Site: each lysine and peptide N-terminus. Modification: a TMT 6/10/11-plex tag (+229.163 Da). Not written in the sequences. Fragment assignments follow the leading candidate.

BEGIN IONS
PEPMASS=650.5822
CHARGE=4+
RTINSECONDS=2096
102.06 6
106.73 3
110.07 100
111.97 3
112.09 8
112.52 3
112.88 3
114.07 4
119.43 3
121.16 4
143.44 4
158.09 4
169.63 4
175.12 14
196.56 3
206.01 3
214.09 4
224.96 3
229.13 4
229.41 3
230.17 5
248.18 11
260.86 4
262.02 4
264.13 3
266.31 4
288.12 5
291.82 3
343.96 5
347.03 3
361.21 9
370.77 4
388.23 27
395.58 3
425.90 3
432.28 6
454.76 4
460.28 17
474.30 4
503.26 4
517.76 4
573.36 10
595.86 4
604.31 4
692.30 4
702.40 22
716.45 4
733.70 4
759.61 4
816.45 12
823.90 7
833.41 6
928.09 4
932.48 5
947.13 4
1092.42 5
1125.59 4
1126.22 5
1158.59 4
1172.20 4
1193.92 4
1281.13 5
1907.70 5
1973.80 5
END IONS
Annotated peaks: [(175.12, "y1 +R"), (388.23, "y4 +AAA"), (503.26, "y5 +D"), (604.31, "y6 +T"), (833.41, "y9 +SAA"), (932.48, "y10 +V"), (823.90, "y17^2"), (361.21, "b1 +M"), (460.28, "b2 +V"), (573.36, "b3 +I"), (702.40, "b4 +E"), (816.45, "b5 +N"), (158.09, "y1-NH3"), (229.13, "y2-NH3"), (432.28, "a2"), (288.12, "ATD internal"), (102.06, "imm E"), (110.07, "imm H"), (112.09, "imm R-NH3"), (230.17, "whole tag")]
Top candidate: MVIENHGASDDRLVSAATDAAAR
Certainty: firm, 99%
Modifications: only the fixed ones
Calculated mass: 2598.3023 Da
Precursor mass error: -1.0 ppm
Share of listed intensity explained: 61%
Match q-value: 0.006
Protein match: Copper chaperone PCu(A)C (D1114_16400, A0AAX1UHT2)
Residues: 46-68
Organism: Cereibacter sphaeroides

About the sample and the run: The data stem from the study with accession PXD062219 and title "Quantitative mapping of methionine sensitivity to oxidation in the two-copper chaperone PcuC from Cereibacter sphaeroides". Organism(s): Cereibacter sphaeroides. The study asks whether copper-coordinating methionines of the periplasmic copper chaperone PcuC differ in oxidation sensitivity from non-coordinating ones, and whether copper binding changes this. Purified apo or copper-loaded PcuC was oxidised with 18O-labelled hydrogen peroxide over time or labelled with a methionine-specific oxaziridine probe at increasing doses. Per-residue oxidation was quantified by TMT-multiplexed LC-MS/MS in triplicate. Sample details: material: purified recombinant protein (PcuC). enzyme=trypsin. Instrument: Q Exactive.